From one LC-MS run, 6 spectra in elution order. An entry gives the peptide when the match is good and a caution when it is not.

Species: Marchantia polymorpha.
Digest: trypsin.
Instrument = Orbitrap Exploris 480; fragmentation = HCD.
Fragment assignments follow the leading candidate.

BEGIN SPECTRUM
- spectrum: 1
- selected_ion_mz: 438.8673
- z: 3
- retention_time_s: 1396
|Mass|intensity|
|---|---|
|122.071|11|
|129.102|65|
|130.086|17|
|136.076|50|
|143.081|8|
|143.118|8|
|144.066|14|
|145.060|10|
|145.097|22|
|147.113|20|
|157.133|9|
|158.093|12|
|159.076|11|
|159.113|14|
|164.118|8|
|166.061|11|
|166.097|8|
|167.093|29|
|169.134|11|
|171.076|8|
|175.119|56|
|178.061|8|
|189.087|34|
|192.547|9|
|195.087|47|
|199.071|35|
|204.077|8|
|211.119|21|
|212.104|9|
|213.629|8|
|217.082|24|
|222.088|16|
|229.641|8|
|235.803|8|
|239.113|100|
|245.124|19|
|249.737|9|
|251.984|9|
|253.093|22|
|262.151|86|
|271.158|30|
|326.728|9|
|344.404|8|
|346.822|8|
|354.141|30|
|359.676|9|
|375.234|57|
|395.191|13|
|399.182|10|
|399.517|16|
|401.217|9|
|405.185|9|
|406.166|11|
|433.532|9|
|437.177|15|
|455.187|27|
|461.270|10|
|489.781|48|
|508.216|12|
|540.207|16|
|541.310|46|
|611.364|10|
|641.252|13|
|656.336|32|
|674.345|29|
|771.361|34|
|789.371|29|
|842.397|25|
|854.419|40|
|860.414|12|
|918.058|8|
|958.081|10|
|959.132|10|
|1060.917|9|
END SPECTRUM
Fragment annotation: y1 175.12, y2 262.15, y3 375.23, y4^2+ 229.64, y6 674.35, y7 789.37, y7^2+ 395.19, y8 860.41, y11^3+ 405.19, b2 239.11, b3 354.14, b4 455.19, b6 641.25, y1-17 158.09, y2-17 245.12, y5-18 541.31, y5-18^2+ 271.16, y6-18 656.34, y7-18 771.36, y8-18 842.40, b4-18 437.18, b5-18 508.22, a2 211.12, internal-DT-28 189.09, internal-DT-18 199.07, internal-DT 217.08, internal-HD 253.09
Proposed peptides: {"THDTADDTT(-18.01)LSR": "60%", "THDTADDT(-18.01)TLSR": "25%"}
Same sequence; the site is what is uncertain.
Source protein: Uncharacterized protein (MARPO_0081s0068, A0A2R6WKH0)
Precursor neutral mass: 1313.580 Da

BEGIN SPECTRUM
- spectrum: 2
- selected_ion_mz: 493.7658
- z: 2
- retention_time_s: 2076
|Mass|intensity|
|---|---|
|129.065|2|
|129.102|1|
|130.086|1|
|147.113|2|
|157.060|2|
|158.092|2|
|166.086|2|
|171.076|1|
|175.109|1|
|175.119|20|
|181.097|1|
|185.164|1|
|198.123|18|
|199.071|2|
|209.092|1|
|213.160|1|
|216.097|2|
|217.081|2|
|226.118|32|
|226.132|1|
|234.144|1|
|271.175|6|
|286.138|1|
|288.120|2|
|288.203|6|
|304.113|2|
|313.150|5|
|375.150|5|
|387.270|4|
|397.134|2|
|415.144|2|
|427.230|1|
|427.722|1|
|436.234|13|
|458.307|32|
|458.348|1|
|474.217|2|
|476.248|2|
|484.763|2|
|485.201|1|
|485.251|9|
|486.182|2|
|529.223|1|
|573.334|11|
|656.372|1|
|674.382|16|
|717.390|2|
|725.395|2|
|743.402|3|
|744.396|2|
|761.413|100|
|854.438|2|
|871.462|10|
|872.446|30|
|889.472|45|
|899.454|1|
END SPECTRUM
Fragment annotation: y1 175.12, y2 288.20, y3 387.27, y4 458.31, y5 573.33, y6 674.38, y7 761.41, y8 889.47, b2 226.12, b3 313.15, b5 529.22, y1-17 158.09, y2-17 271.18, y6-18 656.37, y7-18 743.40, y8-18 871.46, y8-17 872.45, y8-18^2+ 436.23, b2-17 209.09, a2 198.12, prec-18^2+ 484.76, prec-17^2+ 485.25, internal-VL-28 185.16, internal-TD-18 199.07, internal-VL 213.16, internal-QS 216.10, internal-TD 217.08, internal-DAV 286.14, internal-TDA 288.12, internal-STD 304.11, internal-STDA 375.15
Proposed peptides: {"PQSTDAVLR": "99%"}
PTMs: none
Monoisotopic mass: 985.5193 Da
Explained intensity: 91%
Precursor neutral mass: 985.517 Da
Specificity: one end was not made by the enzyme

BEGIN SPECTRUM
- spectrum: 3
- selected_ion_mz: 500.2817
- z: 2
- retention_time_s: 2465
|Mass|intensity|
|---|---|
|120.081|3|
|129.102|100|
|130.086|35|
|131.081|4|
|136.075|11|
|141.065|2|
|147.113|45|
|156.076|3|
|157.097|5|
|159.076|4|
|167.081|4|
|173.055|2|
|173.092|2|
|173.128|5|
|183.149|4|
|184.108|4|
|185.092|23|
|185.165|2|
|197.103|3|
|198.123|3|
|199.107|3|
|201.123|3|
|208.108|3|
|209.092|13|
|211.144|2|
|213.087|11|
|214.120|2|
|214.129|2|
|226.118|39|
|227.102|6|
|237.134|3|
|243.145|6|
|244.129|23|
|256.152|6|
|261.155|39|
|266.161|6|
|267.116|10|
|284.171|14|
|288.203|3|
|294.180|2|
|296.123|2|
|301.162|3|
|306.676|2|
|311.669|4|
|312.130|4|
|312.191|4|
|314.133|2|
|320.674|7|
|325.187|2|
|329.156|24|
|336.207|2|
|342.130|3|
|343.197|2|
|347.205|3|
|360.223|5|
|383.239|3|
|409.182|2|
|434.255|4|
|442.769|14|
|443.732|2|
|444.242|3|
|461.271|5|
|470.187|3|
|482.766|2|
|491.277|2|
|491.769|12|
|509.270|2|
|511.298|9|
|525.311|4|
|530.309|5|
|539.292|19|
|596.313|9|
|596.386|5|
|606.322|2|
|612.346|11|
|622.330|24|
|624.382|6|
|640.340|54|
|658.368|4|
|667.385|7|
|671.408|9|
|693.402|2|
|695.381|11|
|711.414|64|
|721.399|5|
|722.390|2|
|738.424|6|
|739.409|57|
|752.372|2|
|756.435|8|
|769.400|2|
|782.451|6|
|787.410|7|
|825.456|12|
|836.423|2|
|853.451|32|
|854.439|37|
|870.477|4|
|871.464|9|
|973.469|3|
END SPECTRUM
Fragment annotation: y1 147.11, y2 261.16, y3 360.22, y4 461.27, y6 671.41, y6^2+ 336.21, y8^2+ 442.77, b2 173.06, b3 329.16, b5 539.29, b6 640.34, b6^2+ 320.67, b7 739.41, b8 853.45, y1-18 129.10, y1-17 130.09, y2-18 243.15, y2-17 244.13, y3-17 343.20, y4-17 444.24, y8-17^2+ 434.26, b3-17 312.13, b4-17 409.18, b6-18 622.33, b6-18^2+ 311.67, b7-18 721.40, b8-17 836.42, a3 301.16, a5 511.30, a6 612.35, a7 711.41, a8 825.46, prec-18^2+ 491.28, prec-17^2+ 491.77, internal-TV-28 173.13, internal-PI-28 183.15, internal-TV 201.12, internal-PI 211.14, internal-VN 214.12, internal-GR 214.13, internal-PIT-18 294.18, internal-PIT 312.19
Proposed peptides: {"DGRPITVNK": "99%"}
PTMs: none
Monoisotopic mass: 998.5509 Da
Explained intensity: 65%
Precursor neutral mass: 998.549 Da
Specificity: one end was not made by the enzyme

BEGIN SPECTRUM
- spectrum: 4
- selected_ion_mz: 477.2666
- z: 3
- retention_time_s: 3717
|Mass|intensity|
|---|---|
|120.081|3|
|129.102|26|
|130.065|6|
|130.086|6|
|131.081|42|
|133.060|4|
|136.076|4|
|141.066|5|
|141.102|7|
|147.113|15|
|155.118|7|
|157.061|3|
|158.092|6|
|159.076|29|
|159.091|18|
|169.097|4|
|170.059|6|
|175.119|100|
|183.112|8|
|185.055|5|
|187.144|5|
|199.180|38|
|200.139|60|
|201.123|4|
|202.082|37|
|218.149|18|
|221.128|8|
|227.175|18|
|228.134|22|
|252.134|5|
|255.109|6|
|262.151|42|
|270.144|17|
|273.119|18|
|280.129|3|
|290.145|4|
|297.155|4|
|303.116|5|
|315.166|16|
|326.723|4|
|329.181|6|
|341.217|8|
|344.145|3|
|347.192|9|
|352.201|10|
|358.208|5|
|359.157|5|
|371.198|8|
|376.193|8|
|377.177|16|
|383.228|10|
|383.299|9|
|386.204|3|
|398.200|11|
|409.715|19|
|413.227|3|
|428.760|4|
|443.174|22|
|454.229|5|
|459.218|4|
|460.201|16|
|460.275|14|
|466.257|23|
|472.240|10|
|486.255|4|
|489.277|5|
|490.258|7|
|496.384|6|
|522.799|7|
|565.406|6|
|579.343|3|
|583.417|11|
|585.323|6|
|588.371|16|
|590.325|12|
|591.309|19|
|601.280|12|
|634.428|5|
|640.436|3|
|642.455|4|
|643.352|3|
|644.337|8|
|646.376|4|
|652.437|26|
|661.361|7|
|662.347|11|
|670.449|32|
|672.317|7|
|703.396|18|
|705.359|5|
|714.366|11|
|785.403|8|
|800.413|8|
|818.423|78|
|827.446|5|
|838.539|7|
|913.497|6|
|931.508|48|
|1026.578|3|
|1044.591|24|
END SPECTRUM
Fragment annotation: y1 147.11, y2 218.15, y3 347.19, y4 460.28, y5 588.37, y6 703.40, y6^2+ 352.20, y7 818.42, y7^2+ 409.72, y8 931.51, y8^2+ 466.26, y9 1044.59, y9^2+ 522.80, y10^2+ 579.34, b2 159.08, b3 273.12, b4 386.20, y1-18 129.10, y1-17 130.09, y2-18 200.14, y2-17 201.12, y3-18 329.18, y7-18 800.41, y8-18 913.50, y9-18 1026.58, b2-18 141.07, b3-18 255.11, a2 131.08, a4 358.21, internal-SNI-18 297.16, internal-SNI 315.17, internal-NIL 341.22, internal-LN(+0.98)D 344.15, internal-N(+0.98)DK 359.16, internal-LN(+0.98)DK 472.24, internal-DKLE 486.26
Proposed peptides: {"ASNILLN(+0.98)DKLEAK": "99%"}
PTMs: deamidation on N7
Monoisotopic mass: 1428.7824 Da
Explained intensity: 44%
Source protein: Protein kinase domain-containing protein (AXG93_3472s1050, A0A176WMV7)
Residues: 705-717
Precursor neutral mass: 1428.778 Da

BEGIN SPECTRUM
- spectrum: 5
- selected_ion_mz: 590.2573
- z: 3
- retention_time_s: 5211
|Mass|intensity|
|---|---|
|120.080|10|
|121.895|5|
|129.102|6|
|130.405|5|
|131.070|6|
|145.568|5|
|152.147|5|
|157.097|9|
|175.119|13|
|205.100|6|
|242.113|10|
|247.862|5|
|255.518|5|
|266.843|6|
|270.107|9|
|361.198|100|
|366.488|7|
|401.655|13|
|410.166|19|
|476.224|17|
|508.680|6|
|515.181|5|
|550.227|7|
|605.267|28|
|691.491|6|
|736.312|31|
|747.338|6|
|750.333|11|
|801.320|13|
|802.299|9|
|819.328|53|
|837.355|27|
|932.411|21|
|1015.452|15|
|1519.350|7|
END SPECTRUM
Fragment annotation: y1 175.12, y2 361.20, y3 476.22, y4 605.27, y5 736.31, y6 837.36, y11^2+ 750.33, b2 270.11, b6 819.33, b6^2+ 410.17, b7 932.41, b6-18 801.32, b6-17 802.30, b6-17^2+ 401.66, b8-18 1015.45, a2 242.11, internal-YRDD 550.23
Proposed peptides: {"(+26.02)-ENYRDDLTMEDWR": "90%"}
PTMs: an acetaldehyde adduct on the N-terminus
Monoisotopic mass: 1767.7522 Da
Explained intensity: 78%
Precursor neutral mass: 1767.750 Da

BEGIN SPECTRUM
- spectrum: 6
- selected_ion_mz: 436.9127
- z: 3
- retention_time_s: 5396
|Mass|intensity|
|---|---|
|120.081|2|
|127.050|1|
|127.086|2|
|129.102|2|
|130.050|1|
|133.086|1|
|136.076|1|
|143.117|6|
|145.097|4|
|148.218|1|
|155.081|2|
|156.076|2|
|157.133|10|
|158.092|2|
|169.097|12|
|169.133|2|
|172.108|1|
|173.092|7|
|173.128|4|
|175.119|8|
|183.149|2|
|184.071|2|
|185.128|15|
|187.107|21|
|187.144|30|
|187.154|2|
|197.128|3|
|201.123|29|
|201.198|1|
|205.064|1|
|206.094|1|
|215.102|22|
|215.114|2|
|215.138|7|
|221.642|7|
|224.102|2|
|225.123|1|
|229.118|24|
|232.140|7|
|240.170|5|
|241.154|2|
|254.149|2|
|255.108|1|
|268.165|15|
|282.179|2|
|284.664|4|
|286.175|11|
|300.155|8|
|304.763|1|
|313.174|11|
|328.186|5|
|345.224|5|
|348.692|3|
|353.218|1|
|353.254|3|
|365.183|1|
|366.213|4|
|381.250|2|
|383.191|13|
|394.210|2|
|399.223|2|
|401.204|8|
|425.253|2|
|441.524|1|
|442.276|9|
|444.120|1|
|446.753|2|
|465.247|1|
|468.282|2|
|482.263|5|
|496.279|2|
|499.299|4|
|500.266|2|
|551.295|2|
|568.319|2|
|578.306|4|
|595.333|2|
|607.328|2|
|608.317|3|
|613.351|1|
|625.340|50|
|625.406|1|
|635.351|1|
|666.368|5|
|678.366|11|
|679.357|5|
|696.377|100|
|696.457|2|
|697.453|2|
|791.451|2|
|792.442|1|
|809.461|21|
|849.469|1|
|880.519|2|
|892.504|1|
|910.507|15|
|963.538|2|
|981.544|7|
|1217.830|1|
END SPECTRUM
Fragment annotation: y1 175.12, y2 232.14, y3 345.22, y4 442.28, y4^2+ 221.64, y5 499.30, y6 568.32, y6^2+ 284.66, y7 625.34, y7^2+ 313.17, y8 696.38, y8^2+ 348.69, y9 809.46, y10 910.51, y11 981.54, b2 215.10, b3 328.19, b4 399.22, b5 500.27, b6 613.35, y1-17 158.09, y2-17 215.11, y4-17 425.25, y6-17 551.30, y7-18 607.33, y7-17 608.32, y8-18 678.37, y8-17 679.36, y9-18 791.45, y9-17 792.44, y10-18 892.50, y10-18^2+ 446.75, y11-18 963.54, b5-18 482.26, a2 187.11, internal-GS(-18.01) 127.05, internal-GP-28 127.09, internal-AT-28 145.10, internal-GP 155.08, internal-LA-28 157.13, internal-AT 173.09, internal-GS(-18.01)G 184.07, internal-LA 185.13, internal-TI-28 187.14, internal-TI-18 197.13, internal-DL-28 201.12, internal-S(-18.01)GP-18 206.09, internal-TI 215.14, internal-S(-18.01)GP 224.10, internal-DL 229.12, internal-AGS(-18.01)G 255.11, internal-GPL 268.17, internal-LAT 286.18, internal-DLA 300.16, internal-DLAT 401.20
Proposed peptides: {"VDLATIAGS(-18.01)GPLGR": "90%"}
PTMs: dehydration on S9
Monoisotopic mass: 1307.7197 Da
Explained intensity: 83%
Precursor neutral mass: 1307.716 Da